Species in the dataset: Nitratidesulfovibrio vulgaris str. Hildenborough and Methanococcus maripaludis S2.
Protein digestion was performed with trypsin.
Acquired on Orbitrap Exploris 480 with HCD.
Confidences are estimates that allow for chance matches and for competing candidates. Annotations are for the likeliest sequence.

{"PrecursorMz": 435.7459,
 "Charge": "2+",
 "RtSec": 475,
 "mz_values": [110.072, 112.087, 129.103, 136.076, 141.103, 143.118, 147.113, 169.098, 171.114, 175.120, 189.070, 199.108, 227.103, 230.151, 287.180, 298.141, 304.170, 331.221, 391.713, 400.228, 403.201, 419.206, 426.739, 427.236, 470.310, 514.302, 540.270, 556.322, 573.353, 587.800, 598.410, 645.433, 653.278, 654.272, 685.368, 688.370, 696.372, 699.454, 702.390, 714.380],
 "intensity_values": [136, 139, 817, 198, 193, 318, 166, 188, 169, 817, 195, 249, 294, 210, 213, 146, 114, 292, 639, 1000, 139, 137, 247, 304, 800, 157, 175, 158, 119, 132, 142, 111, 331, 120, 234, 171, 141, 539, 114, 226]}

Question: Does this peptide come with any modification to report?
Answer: No, there is none to report.

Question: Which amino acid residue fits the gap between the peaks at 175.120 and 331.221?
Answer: The difference is 156.101, which corresponds to arginine (R), residue mass 156.101.

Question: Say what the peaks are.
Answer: y1 +R = 175.120, y2 +R = 331.221, y4 +LE = 573.353, y4²⁺ = 287.180, y5 +E = 702.390, y6²⁺ +P = 400.228, b2 +AP = 169.098, b3 +E = 298.141, b5 +LE = 540.270, b6 +R = 696.372, y4-NH3 = 556.322, y5-NH3 = 685.368, y6-NH3²⁺ = 391.713, a2 = 141.103, precursor-H2O²⁺ = 426.739, precursor-NH3²⁺ = 427.236, internal-PE-CO = 199.108, internal-PE = 227.103, imm R-NH3 = 112.087

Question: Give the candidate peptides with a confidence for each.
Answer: {"APELERR": "secure"}

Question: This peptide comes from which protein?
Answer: Glutamate synthase domain-containing protein (DVU_0671, Q72EA7, Nitratidesulfovibrio vulgaris), residues 171 to 177.

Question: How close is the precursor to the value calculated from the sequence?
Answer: Calculated m/z: 435.7432; error: +6.1 ppm.

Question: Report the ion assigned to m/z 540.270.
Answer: The m/z 540.270 peak is b5, meaning the first 5 residues (APELE), charge 1+.